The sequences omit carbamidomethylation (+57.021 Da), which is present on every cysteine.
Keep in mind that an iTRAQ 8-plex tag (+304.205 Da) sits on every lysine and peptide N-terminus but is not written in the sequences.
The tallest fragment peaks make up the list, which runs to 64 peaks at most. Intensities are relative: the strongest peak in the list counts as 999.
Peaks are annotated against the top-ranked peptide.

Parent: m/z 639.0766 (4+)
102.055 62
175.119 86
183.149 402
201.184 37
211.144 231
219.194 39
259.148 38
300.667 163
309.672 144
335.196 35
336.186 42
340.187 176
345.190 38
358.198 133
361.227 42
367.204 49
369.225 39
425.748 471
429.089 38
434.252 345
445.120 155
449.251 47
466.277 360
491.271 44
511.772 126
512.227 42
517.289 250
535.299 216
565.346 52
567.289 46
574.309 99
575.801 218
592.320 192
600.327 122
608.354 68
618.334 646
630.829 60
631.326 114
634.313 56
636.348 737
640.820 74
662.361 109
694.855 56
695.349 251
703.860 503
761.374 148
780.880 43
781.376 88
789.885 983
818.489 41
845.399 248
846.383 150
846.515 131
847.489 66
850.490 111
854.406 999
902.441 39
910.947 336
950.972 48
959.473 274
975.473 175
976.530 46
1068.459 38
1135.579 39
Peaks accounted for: [(102.055, "imm E"), (175.119, "y_1"), (183.149, "int. PL-CO"), (211.144, "int. PL"), (340.187, "int. PLE"), (361.227, "y_6++"), (369.225, "y_3"), (425.748, "y_7++"), (434.252, "b_1"), (449.251, "y_4-NH3"), (466.277, "y_4"), (511.772, "y_9++"), (512.227, "int. PLEGD"), (517.289, "b_2-H2O"), (535.299, "b_2"), (565.346, "y_5"), (567.289, "y_10-NH3++"), (575.801, "y_10++"), (608.354, "a_3"), (618.334, "b_3-H2O"), (630.829, "y_11-H2O++"), (636.348, "b_3"), (694.855, "y_12-H2O++"), (695.349, "y_12-NH3++"), (703.860, "y_12++"), (761.374, "y_13++"), (780.880, "y_14-H2O++"), (781.376, "y_14-NH3++"), (789.885, "y_14++"), (845.399, "y_15-H2O++"), (850.490, "y_7"), (854.406, "y_15++"), (902.441, "y_16-NH3++"), (910.947, "y_16++"), (959.473, "y_17++")]
Peptide: ETTPLEGDQQQGDERVPPPR
Certainty: near certain, 99%
Close rivals: none
Formula: C100[13C]7H173N32[15N]O39
Monoisotopic mass: 2552.2774 Da
Explained intensity: 78%
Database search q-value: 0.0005
Order not fixed by the main ion series: G12-D13

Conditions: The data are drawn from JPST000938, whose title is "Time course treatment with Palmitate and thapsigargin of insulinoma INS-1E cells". Source species: Rattus rattus. The peptides come from proteins digested with trypsin. Precursors were fragmented using HCD; instrument: LTQ Orbitrap Velos.